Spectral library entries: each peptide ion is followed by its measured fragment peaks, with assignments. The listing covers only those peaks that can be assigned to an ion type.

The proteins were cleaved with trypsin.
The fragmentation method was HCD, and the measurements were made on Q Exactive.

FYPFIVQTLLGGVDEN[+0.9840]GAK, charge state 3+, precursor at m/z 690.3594
143.118 8 internal LG-CO
147.113 9 y1
171.113 25 internal LG
215.139 6 internal TL
217.134 27 internal PF-CO
233.165 25 internal FI-CO
244.092 6 internal N[+0.9840]GA
245.077 8 internal DE
245.128 39 internal PF
261.160 26 internal FI
275.172 46 y3
283.144 100 a2
311.139 13 b2
329.147 7 internal GGVD
358.213 34 internal PFI
390.199 34 y4
457.281 24 internal PFIV
501.230 10 y5-H2O
519.243 33 y5
585.339 11 internal PFIVQ
616.256 11 y6-H2O
634.271 29 y6
790.358 24 y8
847.380 92 y9
960.463 43 y10
Certainty: firm, 99%

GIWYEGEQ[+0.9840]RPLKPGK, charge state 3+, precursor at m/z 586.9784
129.102 40 y1-H2O
130.086 8 y1-NH3
136.076 13 Imm-Y
143.118 72 a2
147.113 15 y1
159.092 100 Imm-W
171.113 13 b2
186.124 4 y2-H2O
204.134 12 y2
265.118 8 internal YE-CO
283.176 10 y3-H2O
293.113 3 internal YE
301.187 78 y3
322.155 22 internal WY-CO
339.238 4 internal PLK
350.151 5 internal WY
357.192 6 b3
429.282 4 y4
462.784 9 y8 2+
546.814 3 y10-H2O 2+
555.817 18 y10 2+
611.333 16 y11-H2O 2+
620.339 37 y11 2+
639.420 3 y6
692.865 7 y12-H2O 2+
693.365 7 y12-H2O 2+ M+1
701.870 54 y12 2+
720.860 3 b12-H2O 2+
721.364 3 b12-NH3 2+
721.864 4 b12-NH3 2+ M+1
785.906 4 y13-H2O 2+
786.399 8 y13-NH3 2+
794.909 35 y13 2+
1110.628 10 y10
1239.670 8 y11
1402.738 4 y12
Certainty: firm, 98%

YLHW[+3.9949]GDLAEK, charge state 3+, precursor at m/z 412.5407
86.097 60 Imm-L/I
102.055 13 Imm-E
110.072 58 Imm-H
129.102 33 y1-H2O
130.086 23 y1-NH3
136.076 100 Imm-Y
147.113 37 y1
173.092 5 internal AE-CO
185.128 4 internal LA
201.087 7 internal AE
207.610 8 b3 2+
223.155 6 internal LH-CO
249.160 9 a2
251.150 18 internal LH
258.145 16 y2-H2O
276.155 16 y2
286.140 4 internal GDL
328.140 3 internal HW[+3.9949]
347.192 24 y3
379.666 4 b6-H2O 2+
396.203 7 b3-H2O
414.213 16 b3
460.277 13 y4
471.228 3 y8-H2O 2+
471.727 3 b8-H2O 2+
480.232 4 y8 2+
500.189 3 internal HW[+3.9949]GD
575.302 3 y5
632.325 6 y6
758.325 4 b6-H2O
822.397 4 y7
Certainty: good, 90%